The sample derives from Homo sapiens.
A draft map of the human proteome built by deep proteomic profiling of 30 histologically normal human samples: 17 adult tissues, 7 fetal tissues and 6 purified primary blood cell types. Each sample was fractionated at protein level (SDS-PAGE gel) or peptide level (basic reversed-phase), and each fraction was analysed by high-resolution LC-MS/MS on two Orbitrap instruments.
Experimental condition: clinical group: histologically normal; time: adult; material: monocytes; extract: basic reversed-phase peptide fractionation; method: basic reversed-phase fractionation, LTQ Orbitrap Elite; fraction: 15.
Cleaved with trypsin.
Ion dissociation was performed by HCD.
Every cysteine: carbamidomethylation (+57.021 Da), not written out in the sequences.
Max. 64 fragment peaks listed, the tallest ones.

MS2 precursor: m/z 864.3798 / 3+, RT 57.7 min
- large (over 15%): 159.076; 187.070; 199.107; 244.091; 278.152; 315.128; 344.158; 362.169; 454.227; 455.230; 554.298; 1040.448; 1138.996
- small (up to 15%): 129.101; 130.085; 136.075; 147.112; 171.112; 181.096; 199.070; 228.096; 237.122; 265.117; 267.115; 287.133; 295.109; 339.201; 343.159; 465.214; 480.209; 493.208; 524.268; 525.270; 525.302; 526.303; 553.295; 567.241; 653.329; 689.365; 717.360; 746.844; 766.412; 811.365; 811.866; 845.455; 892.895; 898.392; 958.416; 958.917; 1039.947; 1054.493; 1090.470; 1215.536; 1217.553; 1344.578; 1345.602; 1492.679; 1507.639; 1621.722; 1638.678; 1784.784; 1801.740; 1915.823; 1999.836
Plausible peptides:
* DAGAPTYMYEFQYRPSFSSDMK (99%)
Precursor mass error: +1.2 ppm; Backbone bonds with an ion: 17 of 21; Source protein: Liver carboxylesterase 1 (CES1, P23141); Position in protein: 439-460; Taxon: Homo sapiens; Neutral mass: 2590.118 Da
Labelled peaks: 147.112: y1 +K; 278.152: y2 +M; 480.209: y4 +SD; 567.241: y5 +S; 898.392: y8 +PSF; 1054.493: y9 +R; 1217.553: y10 +Y; 1345.602: y11 +Q; 1492.679: y12 +F; 746.844: y12++; 1621.722: y13 +E; 811.365: y13++; 1784.784: y14 +Y; 892.895: y14++; 1915.823: y15 +M; 958.416: y15++; 1039.947: y16++ +Y; 1090.470: y17++ +T; 1138.996: y18++ +P; 187.070: b2 +DA; 244.091: b3 +G; 315.128: b4 +A; 129.101: y1-H2O; 130.085: y1-NH3; 159.076: a2; 287.133: a4; 171.112: internal PT-CO; 181.096: internal PT-H2O; 199.107: internal PT; 237.122: internal TY-CO; 265.117: internal TY; 267.115: internal YM-CO; 295.109: internal YM; 344.158: internal PTY-H2O; 362.169: internal PTY; 493.208: internal PTYM; 136.075: immonium Y; 811.866: y13++ isotope; 958.917: y15++ isotope; 1040.448: y16++ isotope